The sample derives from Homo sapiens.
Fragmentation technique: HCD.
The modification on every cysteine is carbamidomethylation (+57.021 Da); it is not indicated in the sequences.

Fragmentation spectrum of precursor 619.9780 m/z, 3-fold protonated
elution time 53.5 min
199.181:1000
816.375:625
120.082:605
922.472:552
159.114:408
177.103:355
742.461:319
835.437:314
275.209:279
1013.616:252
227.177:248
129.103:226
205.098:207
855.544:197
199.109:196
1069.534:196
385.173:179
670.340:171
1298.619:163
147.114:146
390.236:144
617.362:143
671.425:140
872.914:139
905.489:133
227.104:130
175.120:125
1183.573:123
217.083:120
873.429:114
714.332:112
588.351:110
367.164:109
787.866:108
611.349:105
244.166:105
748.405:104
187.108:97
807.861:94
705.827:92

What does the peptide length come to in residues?
It has 16 residues.

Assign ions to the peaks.
immonium F at 120.08 | y1-H2O at 129.10 | y1 at 147.11 | int GF-CO at 177.10 | y3-NH3++ at 187.11 | a2 at 199.18 | int GF at 205.10 | b2 at 227.18 | y2 at 275.21 | y3 at 390.24 | y5 at 617.36 | y12++ at 714.33 | y6 at 748.41 | y13++ at 787.87 | y14-NH3++ at 807.86 | y14++ at 816.38 | y7 at 835.44 | y15++ at 872.91 | y8 at 922.47 | y9 at 1069.53 | y10 at 1183.57 | y11 at 1298.62

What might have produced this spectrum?
LLGFEDNFSSMNLDKK
Confidence: 99%

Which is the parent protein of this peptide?
Inositol polyphosphate 5-phosphatase OCRL (OCRL, Q01968), residues 148 to 163.

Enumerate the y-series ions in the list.
y1, y2, y3, y5, y6, y7, y8, y9, y10, y11, y12, y13, y14 and y15.